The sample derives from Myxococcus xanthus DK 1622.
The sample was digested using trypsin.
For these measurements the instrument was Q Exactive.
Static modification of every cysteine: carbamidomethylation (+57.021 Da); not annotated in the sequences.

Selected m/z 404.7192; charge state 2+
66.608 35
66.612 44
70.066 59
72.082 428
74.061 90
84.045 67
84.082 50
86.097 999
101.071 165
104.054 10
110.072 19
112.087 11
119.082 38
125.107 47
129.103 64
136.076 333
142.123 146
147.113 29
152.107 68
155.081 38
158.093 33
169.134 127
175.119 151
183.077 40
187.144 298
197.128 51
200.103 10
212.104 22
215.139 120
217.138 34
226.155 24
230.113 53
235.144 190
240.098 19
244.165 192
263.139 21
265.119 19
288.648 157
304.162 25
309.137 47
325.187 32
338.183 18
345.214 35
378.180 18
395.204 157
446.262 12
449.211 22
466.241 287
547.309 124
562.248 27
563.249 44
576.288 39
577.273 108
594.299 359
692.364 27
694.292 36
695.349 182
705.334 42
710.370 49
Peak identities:
immonium T 74.061
immonium Q-NH3 84.045
immonium L/I 86.097
immonium Q 101.071
immonium R-NH3 112.087
immonium Y 136.076
y1-NH3 158.093
y1 175.119
a2 187.144
b2-H2O 197.128
QA internal 200.103
TQ-H2O internal 212.104
b2 215.139
TQ internal 230.113
b3-H2O 325.187
y2 338.183
y3-NH3 378.180
y3 395.204
y4-NH3 449.211
y4 466.241
y5-NH3 577.273
y5 594.299
y6 695.349
What it could be: {"LTQAGYR": "99%"}
PTMs: none; Elemental formula: C35H57N11O11; Mass error: -0.1 ppm; Explained intensity: 60%; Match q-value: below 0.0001; Protein match: M18 family aminopeptidase (MXAN_2382, Q1D9S1); Protein positions: 47-53; Residues whose order the peaks leave open: none
Probably mixed in: VYTTTPK, charge 2, m/z 405.22; its peaks: y1 147.113, y2 244.165, b2 263.139, y3 345.214, y4 446.262, y5 547.309, y6 710.370